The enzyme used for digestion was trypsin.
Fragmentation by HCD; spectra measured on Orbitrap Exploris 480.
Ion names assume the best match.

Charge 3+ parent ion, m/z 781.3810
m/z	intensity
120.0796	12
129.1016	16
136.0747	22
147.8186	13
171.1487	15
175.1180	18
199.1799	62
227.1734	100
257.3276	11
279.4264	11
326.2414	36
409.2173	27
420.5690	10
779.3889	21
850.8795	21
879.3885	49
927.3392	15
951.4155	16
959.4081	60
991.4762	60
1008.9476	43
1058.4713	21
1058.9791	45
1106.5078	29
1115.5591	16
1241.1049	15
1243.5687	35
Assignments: 175.1180 [y1], 409.2173 [y3], 779.3889 [y7], 991.4762 [y9], 1106.5078 [y10], 1243.5687 [y11], 850.8795 [y15^2], 879.3885 [y16^2], 959.4081 [y17^2], 1008.9476 [y18^2], 1058.4713 [y19^2], 227.1734 [b2], 326.2414 [b3], 199.1799 [a2], 136.0747 [imm. Y], 1058.9791 [y19^2 13C]
Peptide matches:
#1 LLVVC[Carbamidomethyl]GPC[Carbamidomethyl]SIHDPDAALDYAR	0.99
Error: +0.7 ppm
Intensity explained: 81%
Backbone bonds with an ion: 11 of 20
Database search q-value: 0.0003